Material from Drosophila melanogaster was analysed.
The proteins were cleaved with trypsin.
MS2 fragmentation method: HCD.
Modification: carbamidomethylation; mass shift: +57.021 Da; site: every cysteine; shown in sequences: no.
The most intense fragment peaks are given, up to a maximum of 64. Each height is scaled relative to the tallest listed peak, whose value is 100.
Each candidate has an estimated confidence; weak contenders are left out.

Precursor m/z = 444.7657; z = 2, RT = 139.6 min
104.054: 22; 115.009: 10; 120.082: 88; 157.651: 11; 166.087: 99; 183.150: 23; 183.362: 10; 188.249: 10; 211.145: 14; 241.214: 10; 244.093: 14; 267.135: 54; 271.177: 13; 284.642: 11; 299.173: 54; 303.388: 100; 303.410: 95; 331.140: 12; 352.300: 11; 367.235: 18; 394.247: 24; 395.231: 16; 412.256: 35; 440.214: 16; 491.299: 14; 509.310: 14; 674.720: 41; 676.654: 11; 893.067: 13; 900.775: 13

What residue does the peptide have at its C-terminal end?
F, phenylalanine.

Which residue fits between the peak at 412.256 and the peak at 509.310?
The separation is 97.054, consistent with proline (P) at residue mass 97.053.

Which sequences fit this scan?
QGLLPLTF [0.99]

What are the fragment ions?
166.09: y1
267.14: y2
299.17: b3
412.26: b4
509.31: b5
394.25: b4-H2O
395.23: b4-NH3
491.30: b5-H2O
271.18: a3
183.15: int LP-CO
211.15: int LP
120.08: Imm-F

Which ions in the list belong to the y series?
y1 and y2.

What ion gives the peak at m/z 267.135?
The identity of the m/z 267.135 peak is y2: the last 2 residues (TF), charge 1+.